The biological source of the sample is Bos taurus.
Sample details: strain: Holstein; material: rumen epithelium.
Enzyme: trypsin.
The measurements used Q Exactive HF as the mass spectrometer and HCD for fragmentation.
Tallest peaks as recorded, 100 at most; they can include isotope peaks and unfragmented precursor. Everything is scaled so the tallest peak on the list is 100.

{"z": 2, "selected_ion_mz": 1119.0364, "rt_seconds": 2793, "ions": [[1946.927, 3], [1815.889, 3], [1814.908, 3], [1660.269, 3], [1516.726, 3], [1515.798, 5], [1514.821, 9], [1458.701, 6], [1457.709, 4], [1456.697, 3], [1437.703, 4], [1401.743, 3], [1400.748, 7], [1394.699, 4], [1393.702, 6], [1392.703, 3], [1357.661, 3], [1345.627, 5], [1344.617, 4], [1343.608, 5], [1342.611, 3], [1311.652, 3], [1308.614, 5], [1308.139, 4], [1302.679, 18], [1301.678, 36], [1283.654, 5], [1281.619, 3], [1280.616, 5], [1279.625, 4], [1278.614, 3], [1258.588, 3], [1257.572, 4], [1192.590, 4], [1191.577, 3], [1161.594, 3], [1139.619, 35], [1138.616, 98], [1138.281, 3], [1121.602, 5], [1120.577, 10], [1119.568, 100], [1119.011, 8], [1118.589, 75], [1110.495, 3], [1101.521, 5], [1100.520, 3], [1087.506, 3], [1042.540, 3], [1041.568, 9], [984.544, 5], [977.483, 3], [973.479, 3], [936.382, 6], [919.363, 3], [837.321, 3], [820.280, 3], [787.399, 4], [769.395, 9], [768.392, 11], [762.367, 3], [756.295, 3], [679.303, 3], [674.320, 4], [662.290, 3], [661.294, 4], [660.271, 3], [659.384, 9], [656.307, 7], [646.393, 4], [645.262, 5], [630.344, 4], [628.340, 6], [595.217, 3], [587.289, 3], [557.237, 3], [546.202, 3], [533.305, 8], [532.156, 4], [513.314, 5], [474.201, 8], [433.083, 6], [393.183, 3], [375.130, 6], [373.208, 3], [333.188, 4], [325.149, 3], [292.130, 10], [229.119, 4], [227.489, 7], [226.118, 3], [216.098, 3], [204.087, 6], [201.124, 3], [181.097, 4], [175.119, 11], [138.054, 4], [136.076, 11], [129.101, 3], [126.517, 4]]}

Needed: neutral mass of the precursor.
That works out to 2236.058 Da: (m/z − 1.00728) × 2.

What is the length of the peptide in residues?
Residues: 20.

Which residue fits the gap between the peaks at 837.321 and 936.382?
The gap amounts to 99.061; the matching residue is valine (V) at residue mass 99.068.

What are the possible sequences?
  YQMGDQNVYPGPIDNSGLLR, 99%

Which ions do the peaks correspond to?
136.076 = Y immonium, 175.119 = y(1), 201.124 = internal ID-CO, 229.119 = internal ID, 292.130 = b(2), 595.217 = b(5), 659.384 = y(6), 820.280 = b(7)-NH3, 837.321 = b(7), 919.363 = b(8)-NH3, 936.382 = b(8), 973.479 = y(18) 2+, 984.544 = y(9), 1041.568 = y(10), 1121.602 = y(11)-NH3, 1138.616 = y(11), 1139.619 = y(11) 13C, 1283.654 = y(12)-H2O, 1301.678 = y(12), 1302.679 = y(12) 13C, 1400.748 = y(13), 1401.743 = y(13) 13C, 1514.821 = y(14), 1814.908 = y(17)

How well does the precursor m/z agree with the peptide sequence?
The m/z should be 1119.0364 in theory, so the error is 0.0 ppm.

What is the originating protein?
Ubiquitin carboxyl-terminal hydrolase 15 (USP15, Q2HJE4), residues 53 to 72.

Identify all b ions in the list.
b2, b5, b7 and b8.